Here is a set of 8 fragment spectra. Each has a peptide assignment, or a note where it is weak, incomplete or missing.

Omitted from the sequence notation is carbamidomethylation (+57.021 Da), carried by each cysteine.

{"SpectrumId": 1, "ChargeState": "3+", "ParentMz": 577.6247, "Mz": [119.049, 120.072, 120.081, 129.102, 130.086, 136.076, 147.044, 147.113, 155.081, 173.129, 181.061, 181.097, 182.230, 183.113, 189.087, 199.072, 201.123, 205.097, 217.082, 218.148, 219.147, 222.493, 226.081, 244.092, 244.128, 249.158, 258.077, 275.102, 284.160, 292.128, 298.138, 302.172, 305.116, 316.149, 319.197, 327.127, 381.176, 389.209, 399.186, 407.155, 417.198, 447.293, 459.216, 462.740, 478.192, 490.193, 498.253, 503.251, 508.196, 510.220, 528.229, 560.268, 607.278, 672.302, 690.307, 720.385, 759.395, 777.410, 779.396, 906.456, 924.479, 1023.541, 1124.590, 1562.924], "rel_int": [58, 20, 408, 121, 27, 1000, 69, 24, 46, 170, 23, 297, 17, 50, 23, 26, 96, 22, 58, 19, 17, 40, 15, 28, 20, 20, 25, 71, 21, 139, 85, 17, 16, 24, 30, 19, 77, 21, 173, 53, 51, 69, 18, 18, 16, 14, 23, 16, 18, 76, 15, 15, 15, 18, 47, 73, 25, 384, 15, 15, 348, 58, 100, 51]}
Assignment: YQDTVTVFGGTDKTAK
Certainty: firm
Cleavages seen: 12 of 15
Fragment annotation: {"136.076": "imm(Y)", "120.081": "imm(F)", "777.410": "y8", "924.479": "y9", "292.128": "b2", "129.102": "y1-H2O", "1124.590": "y11", "201.123": "y2-NH3", "298.138": "DTV-H2O internal", "720.385": "y7", "275.102": "b2-NH3", "447.293": "y4", "217.082": "DT internal", "1023.541": "y10", "407.155": "b3", "417.198": "DTVT internal", "690.307": "b6-H2O", "319.197": "y3", "244.092": "QD internal", "130.086": "y1-NH3", "199.072": "DT-H2O internal", "759.395": "y8-H2O", "316.149": "DTV internal", "147.113": "y1", "189.087": "DT-CO internal", "205.097": "FG internal", "389.209": "y8 2+", "244.128": "DK internal", "218.148": "y2", "462.740": "y9 2+", "508.196": "b4", "302.172": "y3-NH3", "607.278": "b5", "906.456": "y9-H2O", "490.193": "b4-H2O"}

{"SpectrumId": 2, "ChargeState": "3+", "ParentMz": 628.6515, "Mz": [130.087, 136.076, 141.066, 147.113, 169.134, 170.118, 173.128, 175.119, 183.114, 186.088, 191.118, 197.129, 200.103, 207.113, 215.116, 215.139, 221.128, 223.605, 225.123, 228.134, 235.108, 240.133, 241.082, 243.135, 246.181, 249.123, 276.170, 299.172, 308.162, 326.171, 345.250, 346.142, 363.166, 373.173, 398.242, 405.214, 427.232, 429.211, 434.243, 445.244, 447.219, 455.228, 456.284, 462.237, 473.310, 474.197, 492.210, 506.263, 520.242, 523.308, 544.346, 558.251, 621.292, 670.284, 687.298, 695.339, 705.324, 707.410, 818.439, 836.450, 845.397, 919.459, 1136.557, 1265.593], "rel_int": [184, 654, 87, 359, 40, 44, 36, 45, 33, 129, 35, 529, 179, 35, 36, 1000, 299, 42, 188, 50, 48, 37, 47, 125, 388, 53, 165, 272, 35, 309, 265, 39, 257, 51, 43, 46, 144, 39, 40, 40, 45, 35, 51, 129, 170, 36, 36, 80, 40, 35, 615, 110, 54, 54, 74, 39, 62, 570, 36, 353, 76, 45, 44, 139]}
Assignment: ELTFKEDGQEYAQVVK
Certainty: firm
Cleavages seen: 10 of 15
Fragment annotation: {"215.139": "a2", "136.076": "imm(Y)", "544.346": "y5", "707.410": "y6", "246.181": "y2", "147.113": "y1", "836.450": "y7", "326.171": "b3-H2O", "221.128": "TF-CO internal", "299.172": "AQV internal", "345.250": "y3", "363.166": "YAQ internal", "225.123": "b2-H2O", "130.087": "y1-NH3", "200.103": "AQ internal", "473.310": "y4", "276.170": "FK internal", "1265.593": "y11", "186.088": "GQ internal", "462.237": "YAQV internal", "243.135": "b2", "506.263": "TFKE internal", "845.397": "b7-H2O", "249.123": "TF internal", "373.173": "KED internal", "456.284": "y4-NH3", "228.134": "QV internal", "235.108": "YA internal", "405.214": "FKE internal", "1136.557": "y10", "398.242": "AQVV internal", "520.242": "FKED internal", "818.439": "y7-H2O", "492.210": "QEYA internal", "173.128": "y3 2+", "207.113": "YA-CO internal"}

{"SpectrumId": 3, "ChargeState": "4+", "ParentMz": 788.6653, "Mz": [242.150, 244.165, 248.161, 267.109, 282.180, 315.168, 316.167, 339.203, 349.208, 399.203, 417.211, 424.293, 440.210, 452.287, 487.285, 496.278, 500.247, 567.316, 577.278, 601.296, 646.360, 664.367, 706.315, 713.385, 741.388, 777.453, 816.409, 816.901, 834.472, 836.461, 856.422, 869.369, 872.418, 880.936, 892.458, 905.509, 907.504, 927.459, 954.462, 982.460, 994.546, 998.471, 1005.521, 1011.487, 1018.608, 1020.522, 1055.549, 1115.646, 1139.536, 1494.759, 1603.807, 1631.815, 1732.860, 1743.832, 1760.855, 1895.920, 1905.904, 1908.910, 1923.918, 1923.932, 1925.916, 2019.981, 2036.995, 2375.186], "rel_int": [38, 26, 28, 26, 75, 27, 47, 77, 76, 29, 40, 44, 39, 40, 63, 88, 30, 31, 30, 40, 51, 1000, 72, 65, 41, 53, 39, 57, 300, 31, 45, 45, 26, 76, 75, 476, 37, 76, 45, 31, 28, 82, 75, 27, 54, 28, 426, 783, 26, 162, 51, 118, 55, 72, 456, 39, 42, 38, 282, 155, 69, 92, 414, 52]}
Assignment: KADEILRNDPDLNHEYLPIAGLPAFTTK
Certainty: firm
Cleavages seen: 15 of 27
Fragment annotation: {"664.367": "y6", "1115.646": "y11", "905.509": "y9", "1760.855": "b15", "1055.549": "b9", "2036.995": "b17", "834.472": "y8", "1923.918": "b16", "1494.759": "b13", "1631.815": "b14", "2019.981": "b17-NH3", "496.278": "y4", "339.203": "PIAG internal", "349.208": "y3", "880.936": "b15 2+", "282.180": "PIA internal", "1743.832": "b15-NH3", "706.315": "PDLNHE internal", "1732.860": "a15", "777.453": "y7", "2375.186": "b21", "646.360": "y6-H2O", "316.167": "PAF internal", "1905.904": "b16-H2O", "417.211": "PAFT internal", "452.287": "PIAGL internal", "816.409": "b14 2+", "1895.920": "a16", "242.150": "IAG internal", "567.316": "y5", "248.161": "y2", "315.168": "b3", "267.109": "HE internal", "872.418": "b15-NH3 2+"}

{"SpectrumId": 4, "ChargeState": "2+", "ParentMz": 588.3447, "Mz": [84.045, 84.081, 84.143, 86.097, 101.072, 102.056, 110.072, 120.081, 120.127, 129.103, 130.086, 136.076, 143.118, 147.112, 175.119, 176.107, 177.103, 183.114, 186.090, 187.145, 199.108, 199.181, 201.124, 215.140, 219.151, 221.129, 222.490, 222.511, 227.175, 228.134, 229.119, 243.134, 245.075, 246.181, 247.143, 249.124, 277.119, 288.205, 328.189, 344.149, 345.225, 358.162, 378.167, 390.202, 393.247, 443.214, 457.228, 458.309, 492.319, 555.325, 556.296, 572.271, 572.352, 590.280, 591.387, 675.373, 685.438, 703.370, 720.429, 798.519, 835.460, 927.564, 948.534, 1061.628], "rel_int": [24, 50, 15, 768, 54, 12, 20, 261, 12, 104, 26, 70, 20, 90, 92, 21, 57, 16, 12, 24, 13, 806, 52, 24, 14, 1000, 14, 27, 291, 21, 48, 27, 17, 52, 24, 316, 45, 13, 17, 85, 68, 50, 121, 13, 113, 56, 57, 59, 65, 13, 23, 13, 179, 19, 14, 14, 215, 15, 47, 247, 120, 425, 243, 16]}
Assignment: TFELLNLGLR
Certainty: firm
Cleavages seen: 8 of 9
Fragment annotation: {"221.129": "a2", "199.181": "LL-CO internal", "86.097": "imm(L/I)", "927.564": "y8", "249.124": "b2", "227.175": "LL internal", "120.081": "imm(F)", "798.519": "y7", "685.438": "y6", "572.352": "y5", "378.167": "b3", "175.119": "y1", "345.225": "y3", "458.309": "y4", "277.119": "FE internal", "243.134": "EL internal", "84.045": "imm(E-H2O)", "215.140": "EL-CO internal", "228.134": "LN internal", "288.205": "y2", "390.202": "FEL internal", "555.325": "y5-NH3", "102.056": "imm(E)"}

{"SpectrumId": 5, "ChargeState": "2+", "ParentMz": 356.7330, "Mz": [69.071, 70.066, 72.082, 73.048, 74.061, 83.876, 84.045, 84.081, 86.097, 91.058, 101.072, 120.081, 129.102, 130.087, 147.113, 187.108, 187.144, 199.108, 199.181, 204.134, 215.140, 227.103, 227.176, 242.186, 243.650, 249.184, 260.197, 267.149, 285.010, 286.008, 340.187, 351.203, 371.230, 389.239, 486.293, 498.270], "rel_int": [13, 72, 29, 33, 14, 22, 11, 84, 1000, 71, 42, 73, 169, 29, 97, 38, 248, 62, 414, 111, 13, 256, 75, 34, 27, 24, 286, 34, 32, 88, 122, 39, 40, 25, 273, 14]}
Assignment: LLPSLGI
Certainty: fair
Fragment annotation: {"86.097": "imm(L/I)", "199.181": "a2", "486.293": "y5", "227.176": "b2", "70.066": "imm(P)", "371.230": "y4-H2O", "389.239": "y4"}

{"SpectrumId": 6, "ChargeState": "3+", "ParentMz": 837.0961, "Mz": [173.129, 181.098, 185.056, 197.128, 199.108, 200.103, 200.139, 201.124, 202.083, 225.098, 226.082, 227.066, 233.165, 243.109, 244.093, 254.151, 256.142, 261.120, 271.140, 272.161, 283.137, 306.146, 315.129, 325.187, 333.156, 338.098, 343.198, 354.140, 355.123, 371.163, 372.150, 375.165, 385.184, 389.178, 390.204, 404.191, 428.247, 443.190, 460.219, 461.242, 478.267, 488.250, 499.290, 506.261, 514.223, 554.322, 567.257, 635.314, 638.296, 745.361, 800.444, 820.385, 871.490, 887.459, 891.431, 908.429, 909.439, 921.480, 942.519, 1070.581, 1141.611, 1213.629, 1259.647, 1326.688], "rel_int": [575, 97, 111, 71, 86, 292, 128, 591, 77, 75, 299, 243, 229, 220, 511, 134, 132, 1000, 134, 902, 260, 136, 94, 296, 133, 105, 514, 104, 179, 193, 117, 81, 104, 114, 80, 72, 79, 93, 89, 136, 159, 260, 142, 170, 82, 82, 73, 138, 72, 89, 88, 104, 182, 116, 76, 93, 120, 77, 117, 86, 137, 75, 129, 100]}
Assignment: SLAAYFGQAGAAAAGTTIKDIAAQNQ
Certainty: good
Cleavages seen: 9 of 25
Fragment annotation: {"261.120": "y2", "272.161": "b3", "201.124": "b2", "173.129": "a2", "343.198": "b4", "244.093": "y2-NH3", "325.187": "b4-H2O", "200.103": "QA internal", "488.250": "b5-H2O", "243.109": "y2-H2O", "506.261": "b5", "478.267": "a5", "635.314": "b6-H2O", "306.146": "AAY internal", "254.151": "b3-H2O", "271.140": "AAQ internal", "333.156": "FGQ internal", "909.439": "b9", "372.150": "y3-NH3", "887.459": "y8", "389.178": "y3", "385.184": "AAQN internal", "443.190": "y4-NH3", "460.219": "y4", "514.223": "y5-NH3", "891.431": "b9-H2O", "404.191": "FGQA internal"}

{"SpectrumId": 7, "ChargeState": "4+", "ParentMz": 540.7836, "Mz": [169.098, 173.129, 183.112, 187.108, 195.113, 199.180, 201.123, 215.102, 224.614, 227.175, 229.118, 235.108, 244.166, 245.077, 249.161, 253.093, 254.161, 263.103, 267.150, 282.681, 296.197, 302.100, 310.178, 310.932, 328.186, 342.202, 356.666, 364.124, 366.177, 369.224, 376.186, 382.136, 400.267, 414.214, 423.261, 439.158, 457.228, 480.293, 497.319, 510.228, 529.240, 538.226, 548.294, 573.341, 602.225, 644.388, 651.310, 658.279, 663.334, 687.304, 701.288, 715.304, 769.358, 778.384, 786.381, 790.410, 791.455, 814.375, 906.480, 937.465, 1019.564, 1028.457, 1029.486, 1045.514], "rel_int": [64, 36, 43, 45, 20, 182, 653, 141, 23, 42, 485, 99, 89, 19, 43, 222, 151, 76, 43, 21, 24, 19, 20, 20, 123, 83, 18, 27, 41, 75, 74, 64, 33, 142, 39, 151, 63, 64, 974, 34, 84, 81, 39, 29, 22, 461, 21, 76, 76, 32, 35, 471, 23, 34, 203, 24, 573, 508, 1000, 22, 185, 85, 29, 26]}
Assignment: YIHDEGVVDLIDFFPRPK
Certainty: firm
Cleavages seen: 14 of 17
Fragment annotation: {"906.480": "y7", "497.319": "y4", "201.123": "DL-CO internal", "791.455": "y6", "814.375": "b7", "229.118": "DL internal", "715.304": "b6", "644.388": "y5", "253.093": "HD internal", "786.381": "a7", "1019.564": "y8", "199.180": "LI-CO internal", "254.161": "PR internal", "439.158": "HDEG internal", "414.214": "b3", "215.102": "VD internal", "328.186": "VDL internal", "235.108": "DF-CO internal", "244.166": "y2", "1028.457": "b9", "529.240": "b4", "342.202": "DLI internal", "658.279": "b5", "263.103": "DF internal", "376.186": "IDF internal", "480.293": "y4-NH3", "382.136": "HDE internal", "457.228": "b8 2+", "187.108": "VD-CO internal", "249.161": "y4 2+", "227.175": "LI internal", "366.177": "IHD internal", "548.294": "FFPR internal", "400.267": "y3", "687.304": "a6", "364.124": "HDE-H2O internal", "302.100": "DEG internal", "245.077": "DE internal"}

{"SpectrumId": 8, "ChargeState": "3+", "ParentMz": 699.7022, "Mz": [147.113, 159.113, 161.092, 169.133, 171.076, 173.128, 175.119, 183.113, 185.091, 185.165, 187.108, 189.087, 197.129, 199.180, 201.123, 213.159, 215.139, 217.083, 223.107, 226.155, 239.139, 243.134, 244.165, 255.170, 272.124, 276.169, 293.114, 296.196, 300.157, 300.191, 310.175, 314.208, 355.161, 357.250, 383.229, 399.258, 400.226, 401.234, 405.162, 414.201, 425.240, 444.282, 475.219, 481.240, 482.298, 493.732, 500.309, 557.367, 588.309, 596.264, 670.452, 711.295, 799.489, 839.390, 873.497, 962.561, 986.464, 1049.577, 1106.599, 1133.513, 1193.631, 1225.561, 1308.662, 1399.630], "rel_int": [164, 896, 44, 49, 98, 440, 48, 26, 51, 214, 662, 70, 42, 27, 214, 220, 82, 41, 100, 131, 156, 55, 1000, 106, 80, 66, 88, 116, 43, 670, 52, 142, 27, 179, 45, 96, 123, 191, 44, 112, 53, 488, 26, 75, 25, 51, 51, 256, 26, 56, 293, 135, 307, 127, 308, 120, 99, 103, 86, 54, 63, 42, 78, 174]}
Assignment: SVLVTSTTDSGSYELISLPK
Certainty: firm
Cleavages seen: 16 of 19
Fragment annotation: {"244.165": "y2", "159.113": "a2", "300.191": "b3", "187.108": "b2", "444.282": "y4", "173.128": "VT-CO internal", "799.489": "y7", "670.452": "y6", "557.367": "y5", "213.159": "VL internal", "185.165": "VL-CO internal", "201.123": "VT internal", "357.250": "y3", "147.113": "y1", "314.208": "LVT internal", "226.155": "y2-H2O", "962.561": "y8", "296.196": "LVT-H2O internal", "1049.577": "y9", "171.076": "TS-H2O internal", "399.258": "b4", "293.114": "YE internal", "1106.599": "y10", "215.139": "EL-CO internal", "1308.662": "y12", "189.087": "TS internal", "1193.631": "y11", "243.134": "EL internal", "500.309": "b5", "161.092": "TS-CO internal", "405.162": "STTD internal", "217.083": "TD internal", "588.309": "y11-H2O 2+", "183.113": "VT-H2O internal", "482.298": "b5-H2O"}

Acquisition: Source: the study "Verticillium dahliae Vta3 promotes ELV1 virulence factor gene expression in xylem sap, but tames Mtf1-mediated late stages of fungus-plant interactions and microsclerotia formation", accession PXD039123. Organism of origin: Verticillium dahliae JR2. enzyme=trypsin. The peptides were measured on Q Exactive HF. Peaks come from MaxQuant's processed lists, in which most multiply charged fragments are given as 1+.